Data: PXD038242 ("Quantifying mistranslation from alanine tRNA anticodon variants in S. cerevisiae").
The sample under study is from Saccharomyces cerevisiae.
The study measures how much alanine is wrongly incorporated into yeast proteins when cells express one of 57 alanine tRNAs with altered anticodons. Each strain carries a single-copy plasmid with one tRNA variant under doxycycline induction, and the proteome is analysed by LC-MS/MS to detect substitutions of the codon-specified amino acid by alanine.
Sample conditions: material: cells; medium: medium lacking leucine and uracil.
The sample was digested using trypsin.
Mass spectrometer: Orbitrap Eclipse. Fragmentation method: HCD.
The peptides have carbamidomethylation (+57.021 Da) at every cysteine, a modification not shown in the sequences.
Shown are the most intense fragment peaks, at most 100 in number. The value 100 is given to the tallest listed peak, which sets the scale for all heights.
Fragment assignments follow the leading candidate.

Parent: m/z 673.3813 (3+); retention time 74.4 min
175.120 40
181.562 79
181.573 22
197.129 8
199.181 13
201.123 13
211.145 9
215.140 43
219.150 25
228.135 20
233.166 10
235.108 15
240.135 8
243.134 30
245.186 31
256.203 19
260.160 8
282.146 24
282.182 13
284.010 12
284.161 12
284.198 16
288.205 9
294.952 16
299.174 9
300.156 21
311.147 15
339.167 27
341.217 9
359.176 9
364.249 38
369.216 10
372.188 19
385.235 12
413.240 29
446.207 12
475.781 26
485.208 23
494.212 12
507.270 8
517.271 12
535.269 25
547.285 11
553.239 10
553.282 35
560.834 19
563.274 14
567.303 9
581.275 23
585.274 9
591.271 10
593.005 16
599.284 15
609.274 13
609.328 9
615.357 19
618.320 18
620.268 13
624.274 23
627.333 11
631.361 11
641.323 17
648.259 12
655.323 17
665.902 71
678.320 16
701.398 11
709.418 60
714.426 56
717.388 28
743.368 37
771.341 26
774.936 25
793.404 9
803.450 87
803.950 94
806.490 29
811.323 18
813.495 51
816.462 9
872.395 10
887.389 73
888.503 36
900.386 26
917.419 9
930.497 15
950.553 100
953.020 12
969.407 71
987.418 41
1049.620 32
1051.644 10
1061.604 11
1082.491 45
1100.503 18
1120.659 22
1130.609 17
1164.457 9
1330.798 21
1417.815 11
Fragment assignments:
| m/z | ion |
|---|---|
| 175.120 | y1 |
| 215.140 | a2 |
| 228.135 | internal LGG |
| 243.134 | b2 |
| 282.182 | internal PLA |
| 284.198 | internal LAV |
| 359.176 | internal K[Acetyl]GM |
| 369.216 | internal SPLA |
| 413.240 | b3 |
| 446.207 | internal K[Acetyl]GMS |
| 475.781 | y9++ |
| 560.834 | y11++ |
| 615.357 | y6 |
| 665.902 | y13++ |
| 709.418 | y14++ |
| 714.426 | y7 |
| 774.936 | y15++ |
| 803.450 | y16++ |
| 803.950 | y16++ M+1 |
| 813.495 | y8 |
| 888.503 | y17++ |
| 950.553 | y9 |
| 953.020 | y18++ |
| 1049.620 | y10 |
| 1120.659 | y11 |
| 1330.798 | y13 |
Ranked matches: {"IEK[Acetyl]GMSPLAVHVVNVLGGR": 0.99}
PTMs: acetylation on K3
Molecular formula: C89H152N26O25S
Calculated mass: 2017.1143 Da
Bond coverage: 13 of 18
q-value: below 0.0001
Protein: Phosphopantetheine adenylyltransferase (CAB4, P53332)
Location: 254-272
Taxon: Saccharomyces cerevisiae